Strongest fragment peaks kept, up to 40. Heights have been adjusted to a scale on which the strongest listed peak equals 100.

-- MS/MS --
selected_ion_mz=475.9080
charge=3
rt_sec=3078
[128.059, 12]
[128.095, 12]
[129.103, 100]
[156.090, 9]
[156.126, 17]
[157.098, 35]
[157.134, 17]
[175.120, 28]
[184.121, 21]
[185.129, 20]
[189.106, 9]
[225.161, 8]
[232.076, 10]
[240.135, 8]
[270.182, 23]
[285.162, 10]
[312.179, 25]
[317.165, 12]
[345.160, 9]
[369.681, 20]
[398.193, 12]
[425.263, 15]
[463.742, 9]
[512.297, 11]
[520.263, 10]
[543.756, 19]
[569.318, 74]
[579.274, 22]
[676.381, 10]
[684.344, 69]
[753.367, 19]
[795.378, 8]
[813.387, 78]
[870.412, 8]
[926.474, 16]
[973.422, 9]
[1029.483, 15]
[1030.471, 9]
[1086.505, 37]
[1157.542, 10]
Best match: [+42.0106]-IALC[+57.0215]IEDGSIHR [0.90]
Calculated monoisotopic mass: 1424.7082 Da
Precursor error: -4.2 ppm
Cleavages seen: 9 of 11
Marked peaks: 175.120 is y1, 312.179 is y2, 425.263 is y3, 512.297 is y4, 569.318 is y5, 285.162 is y5²⁺, 684.344 is y6, 813.387 is y7, 926.474 is y8, 463.742 is y8²⁺, 1086.505 is y9, 543.756 is y9²⁺, 795.378 is y7-H2O, 398.193 is y7-H2O²⁺, 157.134 is int(AL-CO), 185.129 is int(AL), 345.160 is int(ALC[+57.0215])

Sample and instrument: The sample analysed here came from Homo sapiens. Tandem mass spectra were obtained by HCD.